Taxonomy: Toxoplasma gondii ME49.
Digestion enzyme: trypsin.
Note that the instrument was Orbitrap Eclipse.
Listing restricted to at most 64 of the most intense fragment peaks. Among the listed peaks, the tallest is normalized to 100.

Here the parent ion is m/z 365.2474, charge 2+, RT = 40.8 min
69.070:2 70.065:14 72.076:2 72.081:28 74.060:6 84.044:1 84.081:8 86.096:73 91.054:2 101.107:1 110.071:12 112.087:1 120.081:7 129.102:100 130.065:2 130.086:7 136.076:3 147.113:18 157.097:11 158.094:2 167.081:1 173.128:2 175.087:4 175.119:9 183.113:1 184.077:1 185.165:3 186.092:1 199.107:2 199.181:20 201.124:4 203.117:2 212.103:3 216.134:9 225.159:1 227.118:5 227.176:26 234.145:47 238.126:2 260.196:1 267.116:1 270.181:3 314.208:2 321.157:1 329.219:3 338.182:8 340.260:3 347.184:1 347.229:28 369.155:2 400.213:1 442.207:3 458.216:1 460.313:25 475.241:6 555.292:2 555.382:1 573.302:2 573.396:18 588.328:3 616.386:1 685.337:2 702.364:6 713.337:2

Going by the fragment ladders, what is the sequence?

Neutral precursor mass: 728.480 Da, from m/z 365.2474 at charge 2+.

The y-ion series, read from the C-terminus, with a start of 19.018 (water plus a proton):
y1 147.113: +128.095 = K
y2 234.145: +87.032 = S
y3 347.229: +113.084 = L/I
y4 460.313: +113.084 = L/I
y5 573.396: +113.083 = L/I
The whole peptide (MH+) lies 156.09 above the last y ion, matching possibly R, or G + V

The b series is read from the N-terminus and starts from a proton (1.007):
b 157.097: +156.090 = possibly R, or G + V
b 270.181: +113.084 = L/I

So far the sequence reads {156.090}LLLSK, with masses in place of the unread parts. Read L as L or I.

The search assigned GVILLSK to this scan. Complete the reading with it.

156.090 = GV (calculated 156.090)
Its calculated mass is 728.480 Da, and the precursor gives 728.480.

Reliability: 98%
Peaks accounted for: [(72.08, "Imm-V"), (84.08, "Imm-K-NH3"), (86.10, "Imm-L/I"), (101.11, "Imm-K"), (129.10, "a2"), (130.09, "y1-NH3"), (147.11, "y1"), (157.10, "b2"), (173.13, "internal-LS-CO"), (183.11, "internal-LS-H2O"), (199.18, "internal-IL-CO"), (201.12, "internal-LS"), (216.13, "y2-H2O"), (227.18, "internal-IL"), (234.15, "y2"), (270.18, "b3"), (314.21, "internal-LLS"), (329.22, "y3-H2O"), (340.26, "internal-ILL"), (347.23, "y3"), (460.31, "y4"), (555.38, "y5-H2O"), (573.40, "y5")]